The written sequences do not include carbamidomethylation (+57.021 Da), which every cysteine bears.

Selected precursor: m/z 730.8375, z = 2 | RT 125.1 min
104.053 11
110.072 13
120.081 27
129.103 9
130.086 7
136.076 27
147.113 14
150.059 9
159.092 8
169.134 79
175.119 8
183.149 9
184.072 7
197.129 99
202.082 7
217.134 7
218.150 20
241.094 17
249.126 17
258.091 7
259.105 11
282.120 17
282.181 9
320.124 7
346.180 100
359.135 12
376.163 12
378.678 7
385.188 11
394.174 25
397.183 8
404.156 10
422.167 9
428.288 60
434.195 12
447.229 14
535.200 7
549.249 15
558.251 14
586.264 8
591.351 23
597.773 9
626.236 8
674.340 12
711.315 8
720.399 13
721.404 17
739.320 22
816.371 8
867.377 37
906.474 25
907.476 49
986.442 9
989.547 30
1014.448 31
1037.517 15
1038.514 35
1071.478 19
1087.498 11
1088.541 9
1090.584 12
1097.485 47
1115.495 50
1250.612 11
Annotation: 150.059 y1 +M, 249.126 y2 +V, 346.180 y3 +P, 447.229 y4 +T, 282.120 b3 +SGH, 626.236 b6 +PSC, 739.320 b7 +L, 867.377 b8 +Q, 434.195 b8^2, 1014.448 b9 +F, 1115.495 b10 +T, 558.251 b10^2, 1097.485 b10-H2O, 549.249 b10-H2O^2, 597.773 b11-H2O^2, 1087.498 a10, 586.264 PSCLQ internal, 104.053 Imm-M, 110.072 Imm-H, 120.081 Imm-F
ID: SGHPSCLQFTPVM
How sure: 99%
Close rivals: -
PTMs: only the fixed ones
Chemical formula: C63H97N17O19S2
Precursor mass error: +1.1 ppm
Bond coverage: 8 of 12
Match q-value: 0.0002
Cleavage: one end was not made by the enzyme

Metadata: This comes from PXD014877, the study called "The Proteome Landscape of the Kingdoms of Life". Conditions of this sample: organism: Gallus gallus; fraction: high-pH fraction 7. The protease used was trypsin. The instrument was Q Exactive, and the fragmentation method was HCD.